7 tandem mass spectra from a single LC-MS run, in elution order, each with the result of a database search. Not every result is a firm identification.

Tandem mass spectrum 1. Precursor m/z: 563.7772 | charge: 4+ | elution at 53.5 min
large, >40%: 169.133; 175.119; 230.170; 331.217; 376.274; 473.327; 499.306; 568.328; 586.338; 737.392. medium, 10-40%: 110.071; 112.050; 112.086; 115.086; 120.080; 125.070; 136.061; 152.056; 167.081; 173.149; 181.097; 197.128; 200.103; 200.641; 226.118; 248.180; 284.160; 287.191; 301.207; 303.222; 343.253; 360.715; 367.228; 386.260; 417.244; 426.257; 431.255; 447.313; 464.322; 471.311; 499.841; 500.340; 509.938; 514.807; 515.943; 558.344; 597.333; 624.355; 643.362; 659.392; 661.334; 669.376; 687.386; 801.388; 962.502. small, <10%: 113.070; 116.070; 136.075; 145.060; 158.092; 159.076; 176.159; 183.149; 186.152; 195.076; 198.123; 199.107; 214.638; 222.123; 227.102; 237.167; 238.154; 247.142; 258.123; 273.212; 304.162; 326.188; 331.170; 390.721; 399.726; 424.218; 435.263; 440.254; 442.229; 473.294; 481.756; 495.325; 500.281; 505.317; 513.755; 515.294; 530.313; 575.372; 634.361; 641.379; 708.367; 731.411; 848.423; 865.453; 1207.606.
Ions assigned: 175.119 is y1, 304.162 is y2, 417.244 is y3, 661.334 is y5, 331.170 is y5 2+, 331.217 is b1, 499.306 is b3, 586.338 is b4, 687.386 is b5, 158.092 is y1-NH3, 500.281 is y4-CH4SO, 597.333 is y5-CH4SO, 801.388 is y7-H3PO4, 513.755 is y9-H3PO4 2+, 568.328 is b4-H2O, 669.376 is b5-H2O, 303.222 is a1, 471.311 is a3, 558.344 is a4, 659.392 is a5, 284.160 is internal PVS, 442.229 is internal PVSGT, 112.086 is immonium R-NH3, 230.170 is whole tag
Candidate: [TMT6plex]-TPASTPVSGTPQAS[Phospho]PM[Oxidation]IER
Certainty: 0.98
Alternative assignments: -
Backbone bonds with an ion: 8 of 18
Protein's organism: Homo sapiens
Stretches of unproven order: P2-A3, P6-S14, P15-M16

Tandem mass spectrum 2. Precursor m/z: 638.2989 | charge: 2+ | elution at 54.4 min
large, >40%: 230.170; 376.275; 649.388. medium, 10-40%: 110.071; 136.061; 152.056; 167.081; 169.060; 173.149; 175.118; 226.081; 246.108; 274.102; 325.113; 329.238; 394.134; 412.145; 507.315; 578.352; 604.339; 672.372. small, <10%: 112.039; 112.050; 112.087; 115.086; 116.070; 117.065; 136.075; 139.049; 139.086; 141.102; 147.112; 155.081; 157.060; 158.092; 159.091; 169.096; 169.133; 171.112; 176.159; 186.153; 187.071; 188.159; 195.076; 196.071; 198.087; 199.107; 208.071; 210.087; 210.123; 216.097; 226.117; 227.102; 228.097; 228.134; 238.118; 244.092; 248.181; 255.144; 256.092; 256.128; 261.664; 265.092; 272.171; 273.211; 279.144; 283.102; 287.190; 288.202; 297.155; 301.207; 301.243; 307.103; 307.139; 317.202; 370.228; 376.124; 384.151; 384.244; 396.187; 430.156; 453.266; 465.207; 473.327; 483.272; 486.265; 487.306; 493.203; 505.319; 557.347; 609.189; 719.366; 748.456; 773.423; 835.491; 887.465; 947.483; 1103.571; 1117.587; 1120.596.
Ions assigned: 376.275 is y1, 507.315 is y2, 578.352 is y3, 649.388 is y4, 748.456 is y5, 835.491 is y6, 187.071 is b2, 274.102 is b3, 169.060 is b2-H2O, 256.092 is b3-H2O, 430.156 is b5-H3PO4, 609.189 is b6-H2O, 246.108 is a3, 230.170 is whole tag
Candidate: [Acetyl]-SGSS[Phospho]SVAAMK[TMT6plex]
Certainty: 0.90
Alternative assignments: [Acetyl]-SGSSS[Phospho]VAAMK[TMT6plex] (0.05)
The peaks do not settle the modification site.
Backbone bonds with an ion: 8 of 9
Protein's organism: Homo sapiens
Stretches of unproven order: S1-G2
Apparently also in the isolation window: [TMT6plex]-VIDDTNITR, charge 2, m/z 638.36; its peaks: 175.118 is y1, 557.347 is b3, 604.339 is y5, 672.372 is b4, 719.366 is y6, 773.423 is b5, 887.465 is b6

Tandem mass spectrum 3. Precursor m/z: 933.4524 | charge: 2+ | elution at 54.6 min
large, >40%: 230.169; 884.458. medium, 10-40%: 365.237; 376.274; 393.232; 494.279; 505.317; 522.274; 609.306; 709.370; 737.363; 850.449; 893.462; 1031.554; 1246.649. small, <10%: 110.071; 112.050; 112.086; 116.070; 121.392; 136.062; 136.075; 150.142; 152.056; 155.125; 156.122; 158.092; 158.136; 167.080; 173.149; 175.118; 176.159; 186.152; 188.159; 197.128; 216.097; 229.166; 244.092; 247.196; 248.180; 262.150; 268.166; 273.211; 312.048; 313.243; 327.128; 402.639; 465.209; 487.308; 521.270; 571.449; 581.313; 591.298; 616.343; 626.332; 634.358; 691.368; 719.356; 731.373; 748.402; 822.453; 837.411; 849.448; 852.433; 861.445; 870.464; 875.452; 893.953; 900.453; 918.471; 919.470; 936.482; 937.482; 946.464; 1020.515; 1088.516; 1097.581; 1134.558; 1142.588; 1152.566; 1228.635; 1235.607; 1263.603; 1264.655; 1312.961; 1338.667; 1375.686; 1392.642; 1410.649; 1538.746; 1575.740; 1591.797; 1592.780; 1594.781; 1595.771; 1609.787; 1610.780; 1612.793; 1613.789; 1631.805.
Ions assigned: 376.274 is y1, 505.317 is y2, 634.358 is y3, 748.402 is y4, 849.448 is y5, 393.232 is b1, 522.274 is b2, 609.306 is b3, 737.363 is b4, 850.449 is b5, 487.308 is y2-H2O, 616.343 is y3-H2O, 731.373 is y4-NH3, 918.471 is y6-H3PO4, 1031.554 is y7-H3PO4, 1246.649 is y9-H3PO4, 1375.686 is y10-H3PO4, 591.298 is b3-H2O, 719.356 is b4-H2O, 919.470 is b6-H3PO4, 1020.515 is b7-H3PO4, 1134.558 is b8-H3PO4, 1263.603 is b9-H3PO4, 1392.642 is b10-H3PO4, 365.237 is a1, 494.279 is a2, 581.313 is a3, 709.370 is a4, 822.453 is a5, 884.458 is p-H3PO4 2+, 216.097 is internal SQ, 244.092 is internal NE, 136.075 is immonium Y, 230.169 is whole tag
Candidate: [TMT6plex]-YESQLS[Phospho]TNEEK[TMT6plex]
Certainty: 0.90
Alternative assignments: [TMT6plex]-YESQLST[Phospho]NEEK[TMT6plex] (0.05)
The peaks do not settle the modification site.
Backbone bonds with an ion: 10 of 10
Protein's organism: Homo sapiens
Stretches of unproven order: none

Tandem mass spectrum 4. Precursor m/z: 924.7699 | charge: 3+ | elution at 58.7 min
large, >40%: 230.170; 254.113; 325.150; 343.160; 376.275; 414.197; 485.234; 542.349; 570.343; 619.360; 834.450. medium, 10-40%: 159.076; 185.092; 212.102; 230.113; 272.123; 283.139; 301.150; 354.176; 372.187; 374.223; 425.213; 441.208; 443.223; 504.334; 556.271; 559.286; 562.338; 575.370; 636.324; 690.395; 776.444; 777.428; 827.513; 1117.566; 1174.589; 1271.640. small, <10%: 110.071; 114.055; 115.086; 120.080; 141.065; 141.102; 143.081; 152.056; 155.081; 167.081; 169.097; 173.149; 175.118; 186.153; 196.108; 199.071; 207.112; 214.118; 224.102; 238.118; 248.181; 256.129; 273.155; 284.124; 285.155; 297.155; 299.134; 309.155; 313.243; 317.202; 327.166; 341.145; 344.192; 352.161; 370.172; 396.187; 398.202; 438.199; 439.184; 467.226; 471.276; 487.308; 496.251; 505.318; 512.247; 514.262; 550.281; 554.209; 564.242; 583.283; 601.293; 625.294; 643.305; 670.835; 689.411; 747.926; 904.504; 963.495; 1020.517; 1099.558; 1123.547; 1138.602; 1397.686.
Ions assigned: 376.275 is y1, 504.334 is y2, 575.370 is y3, 689.411 is y4, 776.444 is y5, 904.504 is y6, 1138.602 is y8, 317.202 is b1, 374.223 is b2, 471.276 is b3, 570.343 is b4, 1123.547 is b9, 487.308 is y2-NH3, 542.349 is a4, 120.080 is immonium F, 230.170 is whole tag
Candidate: [TMT6plex]-SGPVPPEDDAS[Phospho]GSESFQSNAQK[TMT6plex]
Certainty: 0.60
Alternative assignments: [TMT6plex]-SGPVPPEDDASGS[Phospho]ESFQSNAQK[TMT6plex] (0.25)
The peaks do not settle the modification site.
Protein's organism: Homo sapiens

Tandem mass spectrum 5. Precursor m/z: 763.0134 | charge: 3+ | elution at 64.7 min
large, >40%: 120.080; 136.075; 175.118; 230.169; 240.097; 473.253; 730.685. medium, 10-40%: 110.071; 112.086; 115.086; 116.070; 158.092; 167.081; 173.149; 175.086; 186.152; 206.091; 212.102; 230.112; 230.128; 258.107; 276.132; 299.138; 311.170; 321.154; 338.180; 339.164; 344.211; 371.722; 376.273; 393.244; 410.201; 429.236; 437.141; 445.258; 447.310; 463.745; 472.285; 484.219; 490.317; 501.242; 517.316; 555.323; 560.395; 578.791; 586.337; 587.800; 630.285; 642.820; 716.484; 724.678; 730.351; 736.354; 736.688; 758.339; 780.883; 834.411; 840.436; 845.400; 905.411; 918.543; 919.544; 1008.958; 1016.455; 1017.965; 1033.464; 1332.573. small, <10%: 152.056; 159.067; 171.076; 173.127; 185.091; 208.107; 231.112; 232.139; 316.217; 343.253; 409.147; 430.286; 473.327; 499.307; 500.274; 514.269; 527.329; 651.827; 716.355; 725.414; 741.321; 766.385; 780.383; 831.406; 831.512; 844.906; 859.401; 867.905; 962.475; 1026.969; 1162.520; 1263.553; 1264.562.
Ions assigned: 175.118 is y1, 338.180 is y2, 501.242 is y3, 630.285 is y4, 758.339 is y5, 905.411 is y6, 1033.464 is y7, 1162.520 is y8, 1263.553 is y9, 344.211 is b1, 473.253 is b2, 586.337 is b3, 371.722 is b4 2+, 429.236 is b5 2+, 158.092 is y1-NH3, 321.154 is y2-NH3, 484.219 is y3-NH3, 741.321 is y5-NH3, 1332.573 is y10-H3PO4, 725.414 is b4-NH3, 840.436 is b5-NH3, 463.745 is b6-H3PO4 2+, 514.269 is b7-H3PO4 2+, 578.791 is b8-H3PO4 2+, 642.820 is b9-H3PO4 2+, 716.355 is b10-H3PO4 2+, 780.383 is b11-H3PO4 2+, 844.906 is b12-H3PO4 2+, 316.217 is a1, 445.258 is a2, 730.351 is p-H3PO4 3+, 230.112 is internal EQ-CO, 240.097 is internal EQ-H2O, 258.107 is internal EQ, 276.132 is internal QF, 112.086 is immonium R-NH3, 120.080 is immonium F, 136.075 is immonium Y, 230.169 is whole tag, 730.685 is p-H3PO4 3+ 13C, 780.883 is b11-H3PO4 2+ 13C, 845.400 is b12-H3PO4 2+ 13C, 1264.562 is y9 13C
Candidate: [TMT6plex]-NELRDS[Phospho]TEQFQEYYR
Certainty: 0.98
Alternative assignments: -
Backbone bonds with an ion: 14 of 14
Protein's organism: Homo sapiens
Stretches of unproven order: none

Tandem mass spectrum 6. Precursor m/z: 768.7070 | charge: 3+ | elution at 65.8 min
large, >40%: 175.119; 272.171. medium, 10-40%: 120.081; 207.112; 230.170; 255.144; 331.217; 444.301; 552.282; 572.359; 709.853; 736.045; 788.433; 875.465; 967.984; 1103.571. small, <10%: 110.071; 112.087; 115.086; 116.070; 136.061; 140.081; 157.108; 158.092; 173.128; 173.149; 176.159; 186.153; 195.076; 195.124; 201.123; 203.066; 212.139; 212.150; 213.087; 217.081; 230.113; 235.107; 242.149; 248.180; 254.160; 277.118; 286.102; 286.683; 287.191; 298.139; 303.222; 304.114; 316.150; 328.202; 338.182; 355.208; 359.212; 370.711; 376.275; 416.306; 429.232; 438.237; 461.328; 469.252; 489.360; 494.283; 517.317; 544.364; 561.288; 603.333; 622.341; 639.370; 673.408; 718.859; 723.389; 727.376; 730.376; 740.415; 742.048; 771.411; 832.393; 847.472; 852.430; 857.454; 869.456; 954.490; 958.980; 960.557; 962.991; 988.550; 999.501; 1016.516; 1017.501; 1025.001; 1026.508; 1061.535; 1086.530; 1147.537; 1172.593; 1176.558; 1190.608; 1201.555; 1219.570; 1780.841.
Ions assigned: 175.119 is y1, 272.171 is y2, 331.217 is b1, 444.301 is b2, 572.359 is b3, 673.408 is b4, 788.433 is b5, 875.465 is b6, 988.550 is b7, 1103.571 is b8, 1190.608 is b9, 157.108 is y1-H2O, 158.092 is y1-NH3, 254.160 is y2-H2O, 255.144 is y2-NH3, 355.208 is y3-H3PO4, 639.370 is y5-H3PO4, 740.415 is y6-H3PO4, 370.711 is y6-H3PO4 2+, 869.456 is y7-H3PO4, 1016.516 is y8-H3PO4, 552.282 is y9-H3PO4 2+, 709.853 is y12-H3PO4 2+, 771.411 is b5-NH3, 857.454 is b6-H2O, 1172.593 is b9-H2O, 967.984 is b15-H3PO4 2+, 303.222 is a1, 416.306 is a2, 544.364 is a3, 847.472 is a6, 960.557 is a7, 736.045 is p-H3PO4 3+, 173.128 is internal SI-CO, 201.123 is internal SI, 203.066 is internal DS, 207.112 is internal SF-CO, 217.081 is internal TD, 230.113 is internal QT, 235.107 is internal SF, 242.149 is internal LQ, 277.118 is internal FE, 286.102 is internal TDS-H2O, 298.139 is internal DSI-H2O, 304.114 is internal TDS, 316.150 is internal DSI, 112.087 is immonium R-NH3, 120.081 is immonium F, 230.170 is whole tag
Candidate: [TMT6plex]-TLQTDSIDSFETQRT[Phospho]PR
Certainty: 0.99
Alternative assignments: -
Backbone bonds with an ion: 11 of 16
Protein's organism: Homo sapiens
Stretches of unproven order: F10-T15

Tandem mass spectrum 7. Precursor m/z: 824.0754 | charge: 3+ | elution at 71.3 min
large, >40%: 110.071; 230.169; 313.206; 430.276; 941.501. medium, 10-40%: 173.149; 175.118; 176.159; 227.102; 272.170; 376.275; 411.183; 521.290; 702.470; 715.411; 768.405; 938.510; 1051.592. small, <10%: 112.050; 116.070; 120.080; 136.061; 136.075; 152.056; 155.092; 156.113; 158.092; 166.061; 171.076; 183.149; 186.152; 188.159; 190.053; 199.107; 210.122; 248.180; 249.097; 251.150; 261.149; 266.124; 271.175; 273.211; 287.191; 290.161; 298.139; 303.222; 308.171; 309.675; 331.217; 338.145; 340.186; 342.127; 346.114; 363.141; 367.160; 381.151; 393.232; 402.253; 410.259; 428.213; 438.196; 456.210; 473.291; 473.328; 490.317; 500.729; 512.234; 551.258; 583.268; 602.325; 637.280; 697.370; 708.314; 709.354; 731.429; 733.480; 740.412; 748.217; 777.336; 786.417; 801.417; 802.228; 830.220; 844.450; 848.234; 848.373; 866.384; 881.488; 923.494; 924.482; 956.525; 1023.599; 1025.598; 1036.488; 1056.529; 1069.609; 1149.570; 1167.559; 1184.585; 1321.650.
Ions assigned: 175.118 is y1, 430.276 is y4, 602.325 is y6, 715.411 is y7, 844.450 is y8, 941.501 is y9, 1056.529 is y10, 1184.585 is y11, 1321.650 is y12, 411.183 is b1, 637.280 is b3, 708.314 is b4, 866.384 is b6, 1036.488 is b8, 1149.570 is b9, 158.092 is y1-NH3, 271.175 is y2-NH3, 923.494 is y9-H2O, 924.482 is y9-NH3, 1167.559 is y11-NH3, 709.354 is y13-NH3 2+, 410.259 is b2-H3PO4, 697.370 is b5-H3PO4, 777.336 is b5-H2O, 768.405 is b6-H3PO4, 848.373 is b6-H2O, 881.488 is b7-H3PO4, 938.510 is b8-H3PO4, 1051.592 is b9-H3PO4, 199.107 is internal PE-CO, 227.102 is internal PE, 251.150 is internal LH, 266.124 is internal HQ, 298.139 is internal PEA, 308.171 is internal GLH, 340.186 is internal PEL, 342.127 is internal DPE, 381.151 is internal HQD, 456.210 is internal PEASA, 512.234 is internal PELGD, 583.268 is internal PELGDA, 110.071 is immonium H, 230.169 is whole tag
Candidate: [TMT6plex]-T[Phospho]PEASAIGLHQDPELGDAALR
Certainty: 0.99
Alternative assignments: -
Backbone bonds with an ion: 14 of 20
Protein's organism: Homo sapiens
Stretches of unproven order: P2-E3, S5-A6, I7-G8, G16-D17, A18-L20

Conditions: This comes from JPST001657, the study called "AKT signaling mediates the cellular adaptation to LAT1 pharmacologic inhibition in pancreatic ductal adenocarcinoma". Sample: Homo sapiens. The digest was prepared with trypsin. Instrument: Q Exactive.